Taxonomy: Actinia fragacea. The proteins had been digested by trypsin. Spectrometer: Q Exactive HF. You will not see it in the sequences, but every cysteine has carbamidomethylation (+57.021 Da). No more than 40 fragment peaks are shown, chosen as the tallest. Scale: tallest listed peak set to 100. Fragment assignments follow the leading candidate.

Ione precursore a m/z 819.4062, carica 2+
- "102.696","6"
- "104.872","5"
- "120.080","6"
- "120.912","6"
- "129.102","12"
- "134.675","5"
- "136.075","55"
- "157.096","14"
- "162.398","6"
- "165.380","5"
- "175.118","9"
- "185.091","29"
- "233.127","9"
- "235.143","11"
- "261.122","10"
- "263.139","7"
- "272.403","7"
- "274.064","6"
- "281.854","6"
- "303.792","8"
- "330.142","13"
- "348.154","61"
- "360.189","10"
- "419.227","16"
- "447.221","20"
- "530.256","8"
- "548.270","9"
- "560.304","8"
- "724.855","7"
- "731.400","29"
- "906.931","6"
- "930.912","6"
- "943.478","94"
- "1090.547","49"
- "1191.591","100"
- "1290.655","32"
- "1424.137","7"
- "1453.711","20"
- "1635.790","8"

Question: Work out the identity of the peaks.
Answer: 120.080 [Imm-F] | 136.075 [Imm-Y] | 157.096 [a2] | 175.118 [y1] | 185.091 [b2] | 233.127 [internal PY-CO] | 235.143 [internal YV-CO] | 261.122 [internal PY] | 263.139 [internal YV] | 330.142 [b3-H2O] | 348.154 [b3] | 360.189 [internal PYV] | 419.227 [a4] | 447.221 [b4] | 530.256 [b5-H2O] | 548.270 [b5] | 731.400 [y6] | 943.478 [y8] | 1090.547 [y9] | 1191.591 [y10] | 1290.655 [y11] | 1453.711 [y12]

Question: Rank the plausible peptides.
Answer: SPYVTFPDQEVTVR, probability 90%

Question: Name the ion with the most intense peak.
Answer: It is y10 at m/z 1191.591: the last 10 residues (TFPDQEVTVR), charge 1+.

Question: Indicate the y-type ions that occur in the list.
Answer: y1, y6, y8, y9, y10, y11 and y12.

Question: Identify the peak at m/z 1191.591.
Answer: What appears at m/z 1191.591 is y10, namely the last 10 residues (TFPDQEVTVR), charge 1+.

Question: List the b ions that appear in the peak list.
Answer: b2, b3, b4 and b5.